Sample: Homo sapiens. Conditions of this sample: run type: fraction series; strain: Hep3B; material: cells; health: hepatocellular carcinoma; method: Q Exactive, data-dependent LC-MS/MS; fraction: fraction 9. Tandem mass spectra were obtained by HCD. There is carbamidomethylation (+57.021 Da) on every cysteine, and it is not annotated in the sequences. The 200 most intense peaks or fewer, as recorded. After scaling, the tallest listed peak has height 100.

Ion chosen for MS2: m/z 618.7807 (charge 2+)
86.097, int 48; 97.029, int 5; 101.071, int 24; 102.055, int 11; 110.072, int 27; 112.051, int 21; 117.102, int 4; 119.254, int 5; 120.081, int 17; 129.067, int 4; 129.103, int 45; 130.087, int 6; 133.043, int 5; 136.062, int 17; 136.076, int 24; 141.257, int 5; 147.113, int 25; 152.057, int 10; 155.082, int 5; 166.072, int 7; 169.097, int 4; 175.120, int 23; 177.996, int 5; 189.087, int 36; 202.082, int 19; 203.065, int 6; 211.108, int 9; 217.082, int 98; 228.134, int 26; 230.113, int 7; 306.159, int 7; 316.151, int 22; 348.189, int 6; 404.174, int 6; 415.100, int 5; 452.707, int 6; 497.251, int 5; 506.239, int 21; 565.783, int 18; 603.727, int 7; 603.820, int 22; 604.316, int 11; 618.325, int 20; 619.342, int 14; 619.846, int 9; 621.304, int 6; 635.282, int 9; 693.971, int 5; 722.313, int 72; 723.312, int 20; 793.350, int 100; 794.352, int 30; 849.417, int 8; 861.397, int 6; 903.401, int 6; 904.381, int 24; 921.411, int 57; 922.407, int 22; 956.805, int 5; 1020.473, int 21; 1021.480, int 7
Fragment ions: 101.071 [imm Q] | 102.055 [imm E] | 175.120 [y1] | 189.087 [a2] | 217.082 [b2] | 228.134 [int. VQ] | 306.159 [y2] | 316.151 [b3] | 506.239 [y4] | 635.282 [y5] | 722.313 [y6] | 723.312 [y6 M+1] | 793.350 [y7] | 794.352 [y7 M+1] | 903.401 [y8-18] | 904.381 [y8-17] | 921.411 [y8] | 922.407 [y8 M+1] | 1020.473 [y9] | 1021.480 [y9 M+1]
Call: SEVQASEAEMR - 0.99
Mods: none | Molecular formula: C48H81N15O21S | Theoretical neutral mass: 1235.5452 Da | Precursor error: +1.3 ppm | Intensity explained: 56% | Precursor neutral mass: 1235.547 Da